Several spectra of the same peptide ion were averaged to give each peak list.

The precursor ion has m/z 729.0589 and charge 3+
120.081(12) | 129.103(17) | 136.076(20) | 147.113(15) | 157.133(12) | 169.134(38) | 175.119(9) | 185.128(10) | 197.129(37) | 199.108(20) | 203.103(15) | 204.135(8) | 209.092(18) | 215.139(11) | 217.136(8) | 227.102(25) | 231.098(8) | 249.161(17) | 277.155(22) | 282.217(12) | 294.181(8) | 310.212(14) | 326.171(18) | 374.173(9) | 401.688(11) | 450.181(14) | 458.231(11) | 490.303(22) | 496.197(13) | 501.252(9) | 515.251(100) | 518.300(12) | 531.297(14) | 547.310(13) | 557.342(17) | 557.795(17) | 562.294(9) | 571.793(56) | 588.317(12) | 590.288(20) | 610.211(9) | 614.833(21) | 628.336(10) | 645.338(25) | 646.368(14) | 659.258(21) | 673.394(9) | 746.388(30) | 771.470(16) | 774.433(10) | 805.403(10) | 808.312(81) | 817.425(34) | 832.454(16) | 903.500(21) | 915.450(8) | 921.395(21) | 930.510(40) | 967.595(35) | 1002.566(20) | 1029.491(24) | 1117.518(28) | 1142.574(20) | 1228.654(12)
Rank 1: ALMHHPDINLILATGGPGMVK (almost certain, 99%)
PTMs: none
Elemental formula: C97H161N27O26S2
Share of listed intensity explained: 39%
Source protein: Bifunctional aldehyde-alcohol dehydrogenase AdhE (adhE, P0A9Q7)
Taxon: Escherichia coli
Order taken from the database: A1-L2, M3-H5, P6-D7, P17-V20
Ions assigned:
* 515.251 = b9++
* 571.793 = b10++
* 930.510 = y10+
* 817.425 = y9+
* 746.388 = y8+
* 645.338 = y7+
* 1029.491 = b9+
* 1142.574 = b10+
* 590.288 = b5+
* 326.171 = PDI internal
* 129.103 = y1-H2O+
* 147.113 = y1+
* 531.297 = y5+
* 588.317 = y6+
* 157.133 = a2+
* 458.231 = b8++
* 401.688 = b7++
* 185.128 = b2+
* 628.336 = b11++
* 562.294 = a5+
* 915.450 = b8+

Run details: The sample material stems from Escherichia coli. The peptide ions were fragmented by HCD.